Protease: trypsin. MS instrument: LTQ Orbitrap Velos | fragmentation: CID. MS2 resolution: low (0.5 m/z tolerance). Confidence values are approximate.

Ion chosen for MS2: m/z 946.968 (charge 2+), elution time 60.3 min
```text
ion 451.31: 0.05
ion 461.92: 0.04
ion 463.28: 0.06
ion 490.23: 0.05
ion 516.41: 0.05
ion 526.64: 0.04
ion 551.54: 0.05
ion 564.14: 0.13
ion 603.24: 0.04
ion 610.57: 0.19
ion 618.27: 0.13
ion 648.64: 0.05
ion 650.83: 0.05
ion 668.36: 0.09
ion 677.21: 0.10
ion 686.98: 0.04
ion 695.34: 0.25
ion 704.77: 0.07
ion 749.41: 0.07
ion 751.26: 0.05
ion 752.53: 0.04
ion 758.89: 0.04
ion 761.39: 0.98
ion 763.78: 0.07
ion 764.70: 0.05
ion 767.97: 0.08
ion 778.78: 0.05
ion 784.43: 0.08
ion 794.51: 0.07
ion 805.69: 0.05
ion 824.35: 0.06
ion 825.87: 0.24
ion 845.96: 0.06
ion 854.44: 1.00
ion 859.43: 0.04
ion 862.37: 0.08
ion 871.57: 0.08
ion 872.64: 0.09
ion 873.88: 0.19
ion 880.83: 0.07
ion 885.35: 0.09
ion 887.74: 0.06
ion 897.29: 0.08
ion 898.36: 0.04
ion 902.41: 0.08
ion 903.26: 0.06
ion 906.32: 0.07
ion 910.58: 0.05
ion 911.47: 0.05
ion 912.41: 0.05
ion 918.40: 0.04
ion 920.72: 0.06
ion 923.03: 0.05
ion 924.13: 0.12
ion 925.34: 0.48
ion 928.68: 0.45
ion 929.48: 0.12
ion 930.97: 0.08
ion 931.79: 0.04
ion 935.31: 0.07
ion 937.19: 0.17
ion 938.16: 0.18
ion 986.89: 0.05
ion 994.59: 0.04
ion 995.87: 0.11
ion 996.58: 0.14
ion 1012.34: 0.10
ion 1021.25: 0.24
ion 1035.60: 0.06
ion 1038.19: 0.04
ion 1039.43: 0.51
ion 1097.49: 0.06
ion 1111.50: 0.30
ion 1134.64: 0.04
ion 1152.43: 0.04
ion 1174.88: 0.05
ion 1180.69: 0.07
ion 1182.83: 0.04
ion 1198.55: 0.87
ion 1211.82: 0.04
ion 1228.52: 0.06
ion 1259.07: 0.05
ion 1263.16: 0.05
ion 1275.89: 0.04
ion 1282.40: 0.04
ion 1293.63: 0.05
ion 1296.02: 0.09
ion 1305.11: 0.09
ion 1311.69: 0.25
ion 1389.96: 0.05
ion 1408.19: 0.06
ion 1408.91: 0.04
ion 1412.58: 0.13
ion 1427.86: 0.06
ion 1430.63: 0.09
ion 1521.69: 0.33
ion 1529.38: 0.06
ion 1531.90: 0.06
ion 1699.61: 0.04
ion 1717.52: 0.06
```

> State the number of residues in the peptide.
Its length is 18 residues.

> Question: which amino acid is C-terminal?
Lysine, symbol K.

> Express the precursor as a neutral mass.
1891.921 Da = 2 × (m/z − 1.00728).

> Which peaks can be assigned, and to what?
b_4-H2O at 451.31 | b_5-H2O at 564.14 | y_6 at 610.57 | b_6-H2O at 677.21 | b_6 at 695.34 | y_15++ at 761.39 | y_16++ at 825.87 | y_8 at 854.44 | y_9 at 925.34 | parent-H2O++ at 938.16 | y_10 at 996.58 | b_10 at 1039.43 | y_11 at 1111.50 | y_12 at 1198.55 | y_13-H2O at 1293.63 | y_13 at 1311.69 | b_13-H2O at 1412.58 | b_13 at 1430.63 | y_15 at 1521.69

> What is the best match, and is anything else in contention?
EIEPLLSDAAPFFGGSDK
Chance of being right: 0.99
Next best: none in contention

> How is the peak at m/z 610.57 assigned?
m/z 610.57: y_6, the last 6 residues (FGGSDK), charge 1+.

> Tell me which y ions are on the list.
y6, y8, y9, y10, y11, y12, y13, y15 and y16.

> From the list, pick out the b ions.
b6, b10 and b13.